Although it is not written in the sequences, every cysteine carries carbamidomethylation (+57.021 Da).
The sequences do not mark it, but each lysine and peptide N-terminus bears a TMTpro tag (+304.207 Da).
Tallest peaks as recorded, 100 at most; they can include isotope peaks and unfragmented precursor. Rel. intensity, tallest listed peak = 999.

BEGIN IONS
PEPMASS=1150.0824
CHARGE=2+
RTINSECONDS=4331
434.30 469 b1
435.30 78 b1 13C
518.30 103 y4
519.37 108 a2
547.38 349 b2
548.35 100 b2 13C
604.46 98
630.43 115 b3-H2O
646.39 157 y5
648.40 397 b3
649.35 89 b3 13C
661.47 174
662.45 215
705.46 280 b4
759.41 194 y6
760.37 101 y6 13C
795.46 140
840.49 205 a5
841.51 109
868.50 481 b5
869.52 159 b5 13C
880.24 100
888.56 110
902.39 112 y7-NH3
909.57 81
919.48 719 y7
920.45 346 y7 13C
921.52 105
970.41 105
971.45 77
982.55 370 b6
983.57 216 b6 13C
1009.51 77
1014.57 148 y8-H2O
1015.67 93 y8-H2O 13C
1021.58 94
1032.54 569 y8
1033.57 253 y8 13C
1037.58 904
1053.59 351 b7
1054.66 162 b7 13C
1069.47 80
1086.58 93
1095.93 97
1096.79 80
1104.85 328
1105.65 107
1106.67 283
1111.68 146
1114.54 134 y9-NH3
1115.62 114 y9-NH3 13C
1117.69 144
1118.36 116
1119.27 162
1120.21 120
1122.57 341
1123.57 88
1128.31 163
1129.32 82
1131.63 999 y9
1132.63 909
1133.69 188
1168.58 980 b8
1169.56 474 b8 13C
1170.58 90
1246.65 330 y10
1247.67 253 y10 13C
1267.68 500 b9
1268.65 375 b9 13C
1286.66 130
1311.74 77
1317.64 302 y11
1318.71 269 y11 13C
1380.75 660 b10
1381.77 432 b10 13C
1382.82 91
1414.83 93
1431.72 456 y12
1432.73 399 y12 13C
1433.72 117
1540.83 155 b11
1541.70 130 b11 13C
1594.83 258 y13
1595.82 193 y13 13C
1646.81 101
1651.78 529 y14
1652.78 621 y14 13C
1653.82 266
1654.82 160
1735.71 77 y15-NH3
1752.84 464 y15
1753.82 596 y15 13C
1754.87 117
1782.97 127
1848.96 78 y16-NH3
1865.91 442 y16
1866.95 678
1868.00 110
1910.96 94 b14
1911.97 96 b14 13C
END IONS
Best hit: ELTGYNADVICLQEVDR, confident
Mods: only the fixed ones | Molecular formula: C92[13C]7H160N24[15N]2O34S | Calculated monoisotopic mass: 2298.1487 Da | Error: +0.7 ppm | Share of listed intensity explained: 68% | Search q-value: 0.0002 | Species: Homo sapiens

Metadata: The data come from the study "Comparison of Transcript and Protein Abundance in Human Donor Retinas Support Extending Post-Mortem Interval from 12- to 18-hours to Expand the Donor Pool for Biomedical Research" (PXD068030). The sample under study is from Homo sapiens. Experimental condition: material: retina (macular punch inferior to fovea); mixed in multiplex: post-mortem interval 12 h and 18 h, 7 donors; fraction: high pH fraction 21% acetonitrile. The sample was digested using trypsin. The instrument was Orbitrap Eclipse, and the fragmentation method was CID. Fragment m/z values are accurate only to about 0.5.